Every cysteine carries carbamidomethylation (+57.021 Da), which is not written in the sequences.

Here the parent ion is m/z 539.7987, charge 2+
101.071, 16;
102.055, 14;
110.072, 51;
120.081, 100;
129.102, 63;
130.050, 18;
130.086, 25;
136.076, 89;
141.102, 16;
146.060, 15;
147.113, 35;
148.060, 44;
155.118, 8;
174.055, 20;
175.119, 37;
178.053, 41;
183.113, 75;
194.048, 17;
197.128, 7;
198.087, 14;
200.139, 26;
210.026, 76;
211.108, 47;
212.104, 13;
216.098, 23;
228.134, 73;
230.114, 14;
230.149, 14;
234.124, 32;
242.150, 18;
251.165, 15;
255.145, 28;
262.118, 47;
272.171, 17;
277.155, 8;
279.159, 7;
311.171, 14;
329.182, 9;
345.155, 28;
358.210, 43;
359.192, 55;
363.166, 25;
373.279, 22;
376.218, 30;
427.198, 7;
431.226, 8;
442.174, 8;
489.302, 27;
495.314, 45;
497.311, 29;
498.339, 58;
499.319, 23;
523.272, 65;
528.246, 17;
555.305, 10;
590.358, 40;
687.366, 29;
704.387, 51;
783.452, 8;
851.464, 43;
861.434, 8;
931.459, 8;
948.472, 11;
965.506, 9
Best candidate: INFNTLQTK (firm)
Monoisotopic mass: 1077.5819 Da | Precursor error: +0.9 ppm | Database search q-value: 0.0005
Annotation:
101.071, 16 (immonium Q);
102.055, 14 (unassigned);
110.072, 51 (unassigned);
120.081, 100 (immonium F);
129.102, 63 (y1-H2O);
130.050, 18 (unassigned);
130.086, 25 (y1-NH3);
136.076, 89 (unassigned);
141.102, 16 (unassigned);
146.060, 15 (unassigned);
147.113, 35 (y1);
148.060, 44 (unassigned);
155.118, 8 (unassigned);
174.055, 20 (unassigned);
175.119, 37 (unassigned);
178.053, 41 (unassigned);
183.113, 75 (unassigned);
194.048, 17 (unassigned);
197.128, 7 (unassigned);
198.087, 14 (unassigned);
200.139, 26 (a2);
210.026, 76 (unassigned);
211.108, 47 (b2-NH3);
212.104, 13 (unassigned);
216.098, 23 (unassigned);
228.134, 73 (b2);
230.114, 14 (unassigned);
230.149, 14 (y2-H2O);
234.124, 32 (unassigned);
242.150, 18 (unassigned);
251.165, 15 (unassigned);
255.145, 28 (unassigned);
262.118, 47 (unassigned);
272.171, 17 (unassigned);
277.155, 8 (unassigned);
279.159, 7 (unassigned);
311.171, 14 (int. NTL-H2O);
329.182, 9 (int. NTL);
345.155, 28 (int. FNT-H2O);
358.210, 43 (y3-H2O);
359.192, 55 (y3-NH3);
363.166, 25 (int. FNT);
373.279, 22 (unassigned);
376.218, 30 (y3);
427.198, 7 (unassigned);
431.226, 8 (unassigned);
442.174, 8 (unassigned);
489.302, 27 (y4);
495.314, 45 (unassigned);
497.311, 29 (unassigned);
498.339, 58 (unassigned);
499.319, 23 (unassigned);
523.272, 65 (unassigned);
528.246, 17 (unassigned);
555.305, 10 (unassigned);
590.358, 40 (y5);
687.366, 29 (y6-NH3);
704.387, 51 (y6);
783.452, 8 (unassigned);
851.464, 43 (y7);
861.434, 8 (unassigned);
931.459, 8 (unassigned);
948.472, 11 (y8-NH3);
965.506, 9 (y8)

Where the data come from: Source organism: Mus musculus. The study asks whether obesity and type 2 diabetes-like metabolic conditions increase glycation, glycoxidation and carbonylation of proteins in antigen presenting cells. Dendritic cells were isolated from leptin-deficient Ob/Ob mice and age-matched C57BL/6 controls in biological triplicates, and label-free bottom-up proteomics mapped redox-mediated post-translational modifications. Splenic dendritic cells (Flt3-L expanded) lysed; reduced (TCEP), alkylated (iodoacetamide), digested with Lys-C, trypsin and Glu-C; C18 desalted. Easy nLC 1000, 120 min gradient, Q Exactive HF positive DDA top15 HCD; technical duplicates. For digestion, trypsin was used. Spectrometer: Q Exactive HF.